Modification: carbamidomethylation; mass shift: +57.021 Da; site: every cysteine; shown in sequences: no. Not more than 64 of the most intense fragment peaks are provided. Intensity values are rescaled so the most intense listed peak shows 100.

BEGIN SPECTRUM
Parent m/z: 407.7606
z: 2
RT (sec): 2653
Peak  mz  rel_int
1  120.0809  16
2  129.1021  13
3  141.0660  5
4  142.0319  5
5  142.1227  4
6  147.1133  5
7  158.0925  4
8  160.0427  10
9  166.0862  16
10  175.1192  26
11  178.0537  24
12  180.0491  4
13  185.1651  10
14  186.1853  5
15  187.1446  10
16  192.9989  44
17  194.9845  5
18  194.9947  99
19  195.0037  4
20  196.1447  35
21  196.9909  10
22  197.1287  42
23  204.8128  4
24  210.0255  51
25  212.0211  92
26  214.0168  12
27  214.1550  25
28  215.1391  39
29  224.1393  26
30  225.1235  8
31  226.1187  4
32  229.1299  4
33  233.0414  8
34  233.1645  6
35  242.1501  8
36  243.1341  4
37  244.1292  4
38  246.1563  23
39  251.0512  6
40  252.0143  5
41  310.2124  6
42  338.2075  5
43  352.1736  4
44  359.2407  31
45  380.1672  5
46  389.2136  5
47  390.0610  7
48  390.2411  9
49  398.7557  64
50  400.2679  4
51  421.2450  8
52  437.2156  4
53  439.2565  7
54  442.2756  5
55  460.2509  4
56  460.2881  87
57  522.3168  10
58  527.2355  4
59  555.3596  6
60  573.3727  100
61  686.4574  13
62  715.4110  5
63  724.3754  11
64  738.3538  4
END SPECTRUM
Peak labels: 175.1192 = y1 +R; 246.1563 = y2 +A; 359.2407 = y3 +I; 460.2881 = y4 +T; 573.3727 = y5 +L; 686.4574 = y6 +L; 242.1501 = b2 +QL; 158.0925 = y1-NH3; 229.1299 = y2-NH3; 442.2756 = y4-H2O; 555.3596 = y5-H2O; 224.1393 = b2-H2O; 225.1235 = b2-NH3; 338.2075 = b3-NH3; 439.2565 = b4-NH3; 214.1550 = a2; 398.7557 = prec-H2O²⁺
Leading candidate: QLLTIAR
P(correct): 0.99
Mods: none
Precursor mass error: -0.7 ppm
Organism: Dehalococcoides mccartyi
Observed mass: 813.507 Da

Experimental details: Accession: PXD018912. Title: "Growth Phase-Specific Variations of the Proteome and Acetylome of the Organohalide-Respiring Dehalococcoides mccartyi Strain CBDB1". The specimen is from Dehalococcoides mccartyi CBDB1. Sample details: strain: CBDB1; material: cells; medium: carbonate-buffered synthetic medium with acetate, hydrogen and 1,2,3-trichlorobenzene. The sample was digested using trypsin.